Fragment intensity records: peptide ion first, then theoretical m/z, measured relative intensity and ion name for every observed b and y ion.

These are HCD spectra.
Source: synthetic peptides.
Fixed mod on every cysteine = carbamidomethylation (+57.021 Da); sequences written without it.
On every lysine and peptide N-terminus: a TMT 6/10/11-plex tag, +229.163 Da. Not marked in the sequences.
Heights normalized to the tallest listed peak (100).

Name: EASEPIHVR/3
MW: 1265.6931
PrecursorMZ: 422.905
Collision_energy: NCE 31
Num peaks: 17
175.119 19 y1
206.127 18 y3++
262.669 1 y4++
274.187 15 y2
311.195 19 y5++
359.213 13 b1
411.246 82 y3
430.250 29 b2
517.282 61 b3
524.330 35 y4
621.383 63 y5
646.325 100 b4
743.377 6 b5
750.426 2 y6
837.458 1 y7
856.461 7 b6
908.495 2 y8

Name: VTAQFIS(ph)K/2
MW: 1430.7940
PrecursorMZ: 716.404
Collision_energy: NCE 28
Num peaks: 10
329.239 100 b1
376.276 90 y1
430.286 40 b2
501.323 40 b3
543.274 9 y2
629.382 50 b4
776.450 39 b5
803.427 5 y4
889.534 26 b6
1103.570 8 y7

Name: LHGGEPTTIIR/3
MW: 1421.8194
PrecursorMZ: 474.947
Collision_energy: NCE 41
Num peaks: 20
175.119 94 y1
240.660 100 b2++
269.171 77 b3++
288.203 17 y2
297.682 88 b4++
343.254 89 b1
350.721 15 y6++
362.203 33 b5++
401.287 19 y3
410.729 10 b6++
480.313 33 b2
502.335 60 y4
537.335 20 b3
594.356 35 b4
603.382 76 y5
700.435 89 y6
723.399 34 b5
829.478 5 y7
886.499 4 y8
943.521 5 y9

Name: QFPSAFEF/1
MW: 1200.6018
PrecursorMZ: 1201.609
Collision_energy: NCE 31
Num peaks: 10
358.229 100 b1
442.197 3 y3
505.297 79 b2
602.350 4 b3
689.382 12 b4
697.319 8 y6
760.419 21 b5
844.388 6 y7
907.488 11 b6
1036.530 7 b7

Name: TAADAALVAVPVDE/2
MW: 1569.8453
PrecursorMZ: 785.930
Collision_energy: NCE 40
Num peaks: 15
148.060 3 y1
263.087 13 y2
331.218 4 b1
362.156 4 y3
402.255 6 b2
459.209 24 y4
473.292 6 b3
558.277 1 y5
588.319 33 b4
659.356 34 b5
730.393 100 b6
843.477 67 b7
942.546 22 b8
1013.583 13 b9
1112.651 1 b10